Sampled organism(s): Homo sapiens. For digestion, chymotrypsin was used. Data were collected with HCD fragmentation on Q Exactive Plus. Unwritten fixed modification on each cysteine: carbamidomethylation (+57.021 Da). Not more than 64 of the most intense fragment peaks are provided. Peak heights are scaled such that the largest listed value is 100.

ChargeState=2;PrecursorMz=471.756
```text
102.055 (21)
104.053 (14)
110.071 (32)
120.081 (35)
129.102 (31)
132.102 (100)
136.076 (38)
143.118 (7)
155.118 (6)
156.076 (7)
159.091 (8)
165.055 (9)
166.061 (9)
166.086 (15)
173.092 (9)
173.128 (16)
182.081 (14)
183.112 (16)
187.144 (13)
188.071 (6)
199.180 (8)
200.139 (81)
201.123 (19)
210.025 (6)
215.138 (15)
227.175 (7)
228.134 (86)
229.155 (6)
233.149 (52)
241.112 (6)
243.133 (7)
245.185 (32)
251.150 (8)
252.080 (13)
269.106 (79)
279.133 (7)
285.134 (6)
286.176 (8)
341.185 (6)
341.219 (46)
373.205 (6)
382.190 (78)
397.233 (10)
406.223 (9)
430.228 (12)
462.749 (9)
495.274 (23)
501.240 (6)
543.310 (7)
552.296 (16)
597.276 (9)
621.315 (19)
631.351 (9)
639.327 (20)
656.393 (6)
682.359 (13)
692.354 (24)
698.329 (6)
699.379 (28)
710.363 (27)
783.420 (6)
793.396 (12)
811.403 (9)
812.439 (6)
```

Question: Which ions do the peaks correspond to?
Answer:
imm. M: 104.053
imm. H: 110.071
y1+: 132.102
int. AT: 173.092
int. LI-CO: 199.180
y2-H2O+: 215.138
int. LI: 227.175
y2+: 233.149
a2+: 241.112
int. HL: 251.150
b2+: 269.106
y3-H2O+: 286.176
y4-H2O+: 373.205
b3+: 382.190
y8-H2O++: 397.233
y5-H2O+: 430.228
precursor-H2O++: 462.749
b4+: 495.274
y6-H2O+: 543.310
b5+: 552.296
b6-H2O+: 621.315
b6+: 639.327
y7-H2O+: 656.393
b7-H2O+: 692.354
b7+: 710.363
b8-H2O+: 793.396

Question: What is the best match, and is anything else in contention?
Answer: MHLIGSATL (high)

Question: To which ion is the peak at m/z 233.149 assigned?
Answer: m/z 233.149 is assigned as y2+, that is, the last 2 residues (TL), charge 1+.

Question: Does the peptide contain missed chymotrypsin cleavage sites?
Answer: 1 found, after L3.

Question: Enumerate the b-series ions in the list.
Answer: b2, b3, b4, b5, b6 and b7.

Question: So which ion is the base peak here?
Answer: Peak m/z 132.102 -> y1+: the last residue (L), charge 1+.